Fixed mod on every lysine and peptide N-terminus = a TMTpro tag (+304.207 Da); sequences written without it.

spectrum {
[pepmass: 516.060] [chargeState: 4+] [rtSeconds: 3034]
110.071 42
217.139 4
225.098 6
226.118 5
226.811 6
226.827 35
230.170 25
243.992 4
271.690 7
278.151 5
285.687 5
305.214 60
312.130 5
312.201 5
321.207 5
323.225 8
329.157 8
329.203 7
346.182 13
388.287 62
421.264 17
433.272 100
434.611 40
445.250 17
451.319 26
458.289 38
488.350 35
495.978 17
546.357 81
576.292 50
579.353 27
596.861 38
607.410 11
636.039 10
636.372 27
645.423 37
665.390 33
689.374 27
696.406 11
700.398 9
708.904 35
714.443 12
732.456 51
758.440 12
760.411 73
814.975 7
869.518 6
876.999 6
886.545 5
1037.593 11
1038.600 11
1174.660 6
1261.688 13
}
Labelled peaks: 110.071: imm. H, 225.098: SH internal, 305.214: intact tag, 329.157: y3-NH3, 346.182: y3, 433.272: b1, 434.611: b6^3, 445.250: y4, 458.289: b7^3, 495.978: b8^3, 546.357: b2, 576.292: y5, 596.861: y8^2, 645.423: b3, 665.390: y9^2, 689.374: y6, 700.398: y10-NH3^2, 708.904: y10^2, 714.443: b4-H2O, 732.456: b4, 758.440: y11^2, 760.411: y7, 814.975: y12^2, 869.518: b5
Rank 1: QLVSHKAIMVNGR (0.99)
Monoisotopic mass: 2060.2174 Da
Explained intensity: 67%
Residues the ladder does not order: N11-R13

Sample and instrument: Enzymatic digestion was performed using trypsin. Spectrometer: Orbitrap Fusion Lumos.